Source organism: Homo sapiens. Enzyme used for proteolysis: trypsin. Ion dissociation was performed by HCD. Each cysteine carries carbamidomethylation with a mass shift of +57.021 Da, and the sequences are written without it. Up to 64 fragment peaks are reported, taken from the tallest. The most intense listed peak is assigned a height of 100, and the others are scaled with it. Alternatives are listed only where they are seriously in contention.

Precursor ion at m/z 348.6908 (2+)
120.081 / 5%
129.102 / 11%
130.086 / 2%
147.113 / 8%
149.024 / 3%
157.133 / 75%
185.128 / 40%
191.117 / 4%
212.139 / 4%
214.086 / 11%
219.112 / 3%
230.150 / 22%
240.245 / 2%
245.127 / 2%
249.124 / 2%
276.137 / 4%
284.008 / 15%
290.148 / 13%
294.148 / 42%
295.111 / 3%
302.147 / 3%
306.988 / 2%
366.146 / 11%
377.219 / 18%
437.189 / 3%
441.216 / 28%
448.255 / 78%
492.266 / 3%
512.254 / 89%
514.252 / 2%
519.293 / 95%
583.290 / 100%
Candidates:
  LAAFM[Oxidation]K - 99%
Modifications: oxidation on M5
Calculated mass: 695.3676 Da
Precursor error: -0.8 ppm
Share of listed intensity explained: 93%
From protein: Phosphoserine aminotransferase (PSAT1, Q9Y617)
Species: Homo sapiens
Identified fragments:
120.081 / 5% <immonium F>
129.102 / 11% <y1-H2O>
130.086 / 2% <y1-NH3>
147.113 / 8% <y1>
149.024 / 3% <?>
157.133 / 75% <a2>
185.128 / 40% <b2>
191.117 / 4% <AF-CO internal>
212.139 / 4% <?>
214.086 / 11% <?>
219.112 / 3% <AF internal>
230.150 / 22% <y2-CH4SO>
240.245 / 2% <?>
245.127 / 2% <?>
249.124 / 2% <?>
276.137 / 4% <y2-H2O>
284.008 / 15% <?>
290.148 / 13% <AAF internal>
294.148 / 42% <y2>
295.111 / 3% <FM[Oxidation] internal>
302.147 / 3% <?>
306.988 / 2% <?>
366.146 / 11% <AFM[Oxidation] internal>
377.219 / 18% <y3-CH4SO>
437.189 / 3% <?>
441.216 / 28% <y3>
448.255 / 78% <y4-CH4SO>
492.266 / 3% <?>
512.254 / 89% <y4>
514.252 / 2% <?>
519.293 / 95% <y5-CH4SO>
583.290 / 100% <y5>